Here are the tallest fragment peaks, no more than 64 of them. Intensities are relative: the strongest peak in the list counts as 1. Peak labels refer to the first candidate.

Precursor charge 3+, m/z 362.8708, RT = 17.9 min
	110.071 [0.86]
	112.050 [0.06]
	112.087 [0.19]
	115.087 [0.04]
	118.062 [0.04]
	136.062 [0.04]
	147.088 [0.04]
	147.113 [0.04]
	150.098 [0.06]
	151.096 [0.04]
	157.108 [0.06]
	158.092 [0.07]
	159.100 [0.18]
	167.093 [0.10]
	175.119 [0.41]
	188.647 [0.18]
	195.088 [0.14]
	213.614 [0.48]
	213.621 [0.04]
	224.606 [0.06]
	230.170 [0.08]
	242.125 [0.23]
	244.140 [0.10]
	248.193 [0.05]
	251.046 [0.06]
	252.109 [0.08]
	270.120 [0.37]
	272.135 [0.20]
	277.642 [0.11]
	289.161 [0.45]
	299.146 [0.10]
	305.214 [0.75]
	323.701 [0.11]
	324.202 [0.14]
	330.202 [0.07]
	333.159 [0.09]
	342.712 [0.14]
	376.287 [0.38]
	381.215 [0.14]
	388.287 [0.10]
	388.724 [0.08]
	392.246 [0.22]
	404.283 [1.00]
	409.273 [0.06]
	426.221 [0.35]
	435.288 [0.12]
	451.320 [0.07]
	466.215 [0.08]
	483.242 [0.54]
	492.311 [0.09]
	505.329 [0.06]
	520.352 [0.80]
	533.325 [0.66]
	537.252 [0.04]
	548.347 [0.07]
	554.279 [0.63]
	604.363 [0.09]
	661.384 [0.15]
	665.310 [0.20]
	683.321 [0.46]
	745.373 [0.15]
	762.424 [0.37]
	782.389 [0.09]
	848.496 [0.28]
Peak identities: y1 175.119, y2 289.161, y3 426.221, y3²⁺ 213.614, y4 483.242, y4²⁺ 242.125, y5 554.279, y5²⁺ 277.642, y6 683.321, b1 404.283, b2 533.325, b3 604.363, b4 661.384, y1-H2O 157.108, y1-NH3 158.092, y2-NH3 272.135, y4-NH3 466.215, y5-NH3 537.252, y6-H2O 665.310, y6-H2O²⁺ 333.159, a1 376.287, a2 505.329, internal-GH-CO 167.093, internal-GH 195.088, internal-HN 252.109, imm H 110.071, imm R-NH3 112.087, cleaved tag 305.214
Call: (+304.21)-VEAGHNR
Conf.: secure, 99%
Modified residues: a TMTpro tag on the N-terminus | Molecular formula: C39[13C]7H76N14[15N]2O14 | Precursor error: +0.3 ppm | Explained intensity: 65% | Backbone bonds with an ion: 6 of 6 | From protein: Golgin A3 (Golga3, D3ZLD5) | Position in protein: 1196-1202 | Observed mass: 1085.591 Da | Order not fixed by the main ion series: none

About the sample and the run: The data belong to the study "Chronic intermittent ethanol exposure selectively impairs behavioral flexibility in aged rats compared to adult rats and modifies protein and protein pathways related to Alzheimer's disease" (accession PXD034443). Material from Rattus norvegicus was analysed. Recorded for this sample: material: hippocampus; time: young adult (8 weeks old at start); extract: phosphopeptide enrichment; tmt mix: ethanol gavage and water gavage rats; fraction: 10. The proteins had been digested by trypsin. Tandem mass spectra were obtained on Q Exactive HF.